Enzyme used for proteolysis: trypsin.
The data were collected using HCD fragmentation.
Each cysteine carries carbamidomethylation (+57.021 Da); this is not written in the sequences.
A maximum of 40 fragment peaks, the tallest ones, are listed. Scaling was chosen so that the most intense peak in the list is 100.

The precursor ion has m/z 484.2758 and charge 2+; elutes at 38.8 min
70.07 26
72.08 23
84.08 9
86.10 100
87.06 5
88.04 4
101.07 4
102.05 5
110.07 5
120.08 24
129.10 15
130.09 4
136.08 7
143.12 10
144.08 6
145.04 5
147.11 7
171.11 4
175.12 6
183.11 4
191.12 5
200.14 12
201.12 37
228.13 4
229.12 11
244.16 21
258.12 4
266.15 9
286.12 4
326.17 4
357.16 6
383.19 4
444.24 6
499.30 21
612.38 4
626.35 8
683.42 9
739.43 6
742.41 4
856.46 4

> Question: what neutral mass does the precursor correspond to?
Mass (neutral) 966.537 Da, computed as (m/z − 1.00728) × 2.

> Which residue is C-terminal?
K = lysine.

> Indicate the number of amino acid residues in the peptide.
Residue count: 9.

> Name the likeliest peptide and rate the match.
DIIGPLDPK
P(correct): 98%

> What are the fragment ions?
147.11 y1 | 244.16 y2 | 626.35 y6 | 739.43 y7 | 229.12 b2 | 129.10 y1-H2O | 130.09 y1-NH3 | 88.04 a1 | 201.12 a2 | 143.12 int(IG-CO) | 171.11 int(IG) | 326.17 int(PLD) | 383.19 int(GPLD) | 70.07 P immonium | 84.08 K-NH3 immonium | 86.10 L/I immonium

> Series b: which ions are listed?
b2.

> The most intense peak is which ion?
Peak m/z 86.10 -> L/I immonium: the immonium ion of leucine or isoleucine.

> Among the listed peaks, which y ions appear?
y1, y2, y6 and y7.

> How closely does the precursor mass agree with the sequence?
Computed m/z 484.2766, giving -1.6 ppm error.